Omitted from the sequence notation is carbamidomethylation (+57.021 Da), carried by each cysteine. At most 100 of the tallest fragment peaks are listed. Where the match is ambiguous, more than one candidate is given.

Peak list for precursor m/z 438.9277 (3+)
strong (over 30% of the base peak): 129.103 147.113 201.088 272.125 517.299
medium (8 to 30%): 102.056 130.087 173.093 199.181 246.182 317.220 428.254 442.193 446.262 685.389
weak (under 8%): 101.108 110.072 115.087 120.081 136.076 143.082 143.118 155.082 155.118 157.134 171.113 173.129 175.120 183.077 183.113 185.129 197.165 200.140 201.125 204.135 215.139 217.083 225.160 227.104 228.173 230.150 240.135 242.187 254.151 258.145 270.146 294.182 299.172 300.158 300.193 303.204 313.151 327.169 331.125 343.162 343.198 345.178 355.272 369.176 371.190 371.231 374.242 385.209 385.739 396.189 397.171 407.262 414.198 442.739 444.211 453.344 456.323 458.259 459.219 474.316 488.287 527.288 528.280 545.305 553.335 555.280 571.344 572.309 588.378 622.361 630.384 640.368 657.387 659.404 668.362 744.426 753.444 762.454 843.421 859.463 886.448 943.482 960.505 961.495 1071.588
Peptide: LLKTDNLAEAVK (high, 98%)
Chemical formula: C58H103N15O19
Bond coverage: 9 of 11
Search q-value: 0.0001
From protein: P83100 family protein (HMPREF9195_00864, A0AA87NV34)
Precursor neutral mass: 1313.761 Da
Order not shown by the fragments: L1-K3
Matched peaks:
y1: 147.113
y2: 246.182
y3: 317.220
y4: 446.262
y5: 517.299
y6: 630.384
y7: 744.426
y9: 960.505
b3: 355.272
b4: 456.323
b5: 571.344
b6: 685.389
b6^2: 343.198
y1-H2O: 129.103
y1-NH3: 130.087
y2-H2O: 228.173
y3-NH3: 300.193
y4-H2O: 428.254
y9-NH3: 943.482
b5-H2O: 553.335
b6-NH3: 668.362
a2: 199.181
internal AEA: 272.125
internal NLA: 299.172
internal EAV: 300.158
internal KTD-H2O: 327.169
internal TDN: 331.125
internal DNL: 343.162
internal KTD: 345.178
internal LAEA: 385.209
internal DNLA: 414.198
internal TDNL: 444.211
internal LKTD: 458.259
internal KTDN: 459.219
Imm-K: 101.108
Imm-E: 102.056

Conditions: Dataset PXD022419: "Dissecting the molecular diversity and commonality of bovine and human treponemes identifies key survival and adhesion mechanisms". Recorded for this sample: organism: Treponema sp. T19; material: cell pellet. Proteins were cut into peptides with trypsin. MS/MS acquired on Q Exactive.